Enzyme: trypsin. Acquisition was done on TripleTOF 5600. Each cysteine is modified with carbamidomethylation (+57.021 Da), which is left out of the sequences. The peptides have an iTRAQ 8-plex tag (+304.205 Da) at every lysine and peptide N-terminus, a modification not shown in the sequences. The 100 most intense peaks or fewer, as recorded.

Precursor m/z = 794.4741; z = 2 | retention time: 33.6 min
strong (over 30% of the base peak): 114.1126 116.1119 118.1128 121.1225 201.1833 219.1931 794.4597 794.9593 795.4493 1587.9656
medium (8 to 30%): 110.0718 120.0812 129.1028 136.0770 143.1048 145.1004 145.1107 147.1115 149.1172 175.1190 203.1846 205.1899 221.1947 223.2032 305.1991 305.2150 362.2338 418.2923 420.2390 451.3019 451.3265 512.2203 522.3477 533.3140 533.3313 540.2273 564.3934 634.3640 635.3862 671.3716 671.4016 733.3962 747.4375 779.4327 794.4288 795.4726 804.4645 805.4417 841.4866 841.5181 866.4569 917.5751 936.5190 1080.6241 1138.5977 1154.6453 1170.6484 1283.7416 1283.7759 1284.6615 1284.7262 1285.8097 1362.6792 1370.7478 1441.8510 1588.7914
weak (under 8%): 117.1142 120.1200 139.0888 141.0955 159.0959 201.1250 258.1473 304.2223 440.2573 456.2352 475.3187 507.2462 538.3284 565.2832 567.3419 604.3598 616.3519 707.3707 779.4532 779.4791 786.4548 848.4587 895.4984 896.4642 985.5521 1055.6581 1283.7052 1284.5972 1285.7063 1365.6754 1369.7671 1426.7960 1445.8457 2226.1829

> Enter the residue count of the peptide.
Length: 9 residues.

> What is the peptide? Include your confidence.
{"IDTLGIYGK": "99%"}

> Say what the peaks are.
* 451.3265 = y(1) +K
* 671.4016 = y(3) +YG
* 841.5181 = y(5) +GI
* 1055.6581 = y(7) +TL
* 1170.6484 = y(8) +D
* 418.2923 = b(1) +I
* 533.3313 = b(2) +D
* 634.3640 = b(3) +T
* 804.4645 = b(5) +LG
* 917.5751 = b(6) +I
* 1080.6241 = b(7) +Y
* 616.3519 = b(3)-H2O
* 786.4548 = b(5)-H2O
* 1587.9656 = prec
* 136.0770 = immonium Y
* 305.2150 = tag ion
* 114.1126 = tag reporter
* 116.1119 = tag reporter
* 117.1142 = tag reporter
* 118.1128 = tag reporter
* 120.1200 = tag reporter
* 121.1225 = tag reporter

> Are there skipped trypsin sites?
The peptide contains none.

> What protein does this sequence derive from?
Galectin (LGALS8, A0ABI7XJ11), residues 135 to 143.

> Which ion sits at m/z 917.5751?
The ion b(6) accounts for m/z 917.5751: the first 6 residues (IDTLGI), charge 1+.